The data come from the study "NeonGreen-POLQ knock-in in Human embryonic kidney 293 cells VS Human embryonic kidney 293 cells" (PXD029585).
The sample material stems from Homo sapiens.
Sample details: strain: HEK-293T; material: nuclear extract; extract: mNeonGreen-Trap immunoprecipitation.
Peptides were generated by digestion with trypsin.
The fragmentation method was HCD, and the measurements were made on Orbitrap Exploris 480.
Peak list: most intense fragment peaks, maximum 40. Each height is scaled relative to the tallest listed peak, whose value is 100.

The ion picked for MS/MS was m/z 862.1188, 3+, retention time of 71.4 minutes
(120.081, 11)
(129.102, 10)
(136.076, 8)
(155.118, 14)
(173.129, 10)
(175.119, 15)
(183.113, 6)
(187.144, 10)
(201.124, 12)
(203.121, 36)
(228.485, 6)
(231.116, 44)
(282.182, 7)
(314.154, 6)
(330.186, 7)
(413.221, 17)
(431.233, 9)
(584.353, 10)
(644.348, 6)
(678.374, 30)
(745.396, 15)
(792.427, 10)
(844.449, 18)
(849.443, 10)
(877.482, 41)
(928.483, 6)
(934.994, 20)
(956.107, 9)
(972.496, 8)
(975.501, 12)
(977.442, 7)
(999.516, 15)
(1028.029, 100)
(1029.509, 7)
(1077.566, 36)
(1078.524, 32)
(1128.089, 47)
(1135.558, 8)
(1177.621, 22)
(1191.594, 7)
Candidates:
1. VMVTVGEDGLLDTVARPESLQQAR - 0.90
Modifications: none
Formula: C109H186N32O38S
Precursor mass error: +0.7 ppm
Share of listed intensity explained: 69%
Protein: 3'-5' exoribonuclease HELZ2 (HELZ2, Q9BYK8)
Location: 1332-1355
Species: Homo sapiens
Neutral mass: 2583.335 Da
Ion assignments:
175.119	y1+
928.483	y8+
678.374	y12++
792.427	y14++
877.482	y16++
934.994	y17++
999.516	y18++
1028.029	y19++
1077.566	y20++
1128.089	y21++
1177.621	y22++
231.116	b2+
330.186	b3+
431.233	b4+
413.221	b4-H2O+
203.121	a2+
173.129	int(VT-CO)
183.113	int(VT-H2O)
201.124	int(VT)